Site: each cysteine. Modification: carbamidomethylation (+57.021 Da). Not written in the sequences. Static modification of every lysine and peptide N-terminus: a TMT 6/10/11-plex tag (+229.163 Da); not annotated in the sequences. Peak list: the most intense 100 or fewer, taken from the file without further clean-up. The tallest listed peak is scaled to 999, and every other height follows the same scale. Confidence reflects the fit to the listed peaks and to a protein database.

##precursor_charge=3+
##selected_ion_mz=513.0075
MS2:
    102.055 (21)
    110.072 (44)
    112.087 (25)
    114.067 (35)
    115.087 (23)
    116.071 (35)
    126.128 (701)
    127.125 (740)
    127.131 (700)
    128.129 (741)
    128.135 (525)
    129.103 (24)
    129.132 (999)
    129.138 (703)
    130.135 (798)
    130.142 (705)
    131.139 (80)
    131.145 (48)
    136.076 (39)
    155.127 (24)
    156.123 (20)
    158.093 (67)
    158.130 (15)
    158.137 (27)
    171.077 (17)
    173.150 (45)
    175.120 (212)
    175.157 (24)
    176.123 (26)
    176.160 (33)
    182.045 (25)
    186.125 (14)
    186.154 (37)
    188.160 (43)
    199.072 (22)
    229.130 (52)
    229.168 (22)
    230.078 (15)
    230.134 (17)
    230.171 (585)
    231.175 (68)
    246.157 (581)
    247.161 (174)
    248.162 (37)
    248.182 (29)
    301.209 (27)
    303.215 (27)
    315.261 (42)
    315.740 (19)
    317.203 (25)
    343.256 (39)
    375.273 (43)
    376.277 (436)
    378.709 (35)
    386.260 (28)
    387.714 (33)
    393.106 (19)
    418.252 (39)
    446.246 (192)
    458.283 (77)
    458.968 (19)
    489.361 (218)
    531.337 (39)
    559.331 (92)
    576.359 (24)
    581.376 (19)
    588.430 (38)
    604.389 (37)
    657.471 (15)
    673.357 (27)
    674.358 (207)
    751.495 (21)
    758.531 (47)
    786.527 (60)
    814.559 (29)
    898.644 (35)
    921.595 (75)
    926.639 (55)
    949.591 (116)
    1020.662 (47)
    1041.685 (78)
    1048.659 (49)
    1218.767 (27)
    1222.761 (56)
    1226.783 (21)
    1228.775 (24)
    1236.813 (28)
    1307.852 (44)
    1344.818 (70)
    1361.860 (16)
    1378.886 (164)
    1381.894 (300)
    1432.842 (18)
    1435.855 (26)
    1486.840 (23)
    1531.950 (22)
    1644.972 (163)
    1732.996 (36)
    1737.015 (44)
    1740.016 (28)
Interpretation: AKQYVLK
Match probability: 99%
Next best: none found
PTMs: only the fixed ones
Elemental formula: C64[13C]12H128N13[15N]3O16
Matched intensity: 68%
Bonds covered: 5 of 6
Taxon: Homo sapiens
Precursor neutral mass: 1536.001 Da
Explained peaks: 126.128 = reporter | 127.125 = reporter | 127.131 = reporter | 128.129 = reporter | 128.135 = reporter | 129.132 = reporter | 129.138 = reporter | 130.135 = reporter | 130.142 = reporter | 131.139 = reporter | 131.145 = reporter | 136.076 = imm. Y | 230.171 = tag ion | 231.175 = tag ion M+1 | 301.209 = b1 | 376.277 = y1 | 489.361 = y2 | 581.376 = b6^2 | 588.430 = y3 | 751.495 = y4 | 758.531 = a3 | 786.527 = b3 | 921.595 = a4 | 949.591 = b4 | 1020.662 = a5 | 1048.659 = b5 | 1236.813 = y6

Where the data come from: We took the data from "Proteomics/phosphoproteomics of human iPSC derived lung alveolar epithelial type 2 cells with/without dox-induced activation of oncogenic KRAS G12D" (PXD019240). The specimen is from Homo sapiens. Recorded for this sample: strain: iPSC line with NKX2-1 GFP and SFTPC tdTomato reporters; material: iPSC-derived alveolar epithelial type 2 cells; genotype: doxycycline-inducible KRAS G12D in AAVS1; extract: whole proteome; tmt mix: doxycycline vs vehicle. Peptides were produced with trypsin as the protease. What were the spectra measured on? Q Exactive HF-X. Note that fragments of known charge are reported as if singly charged.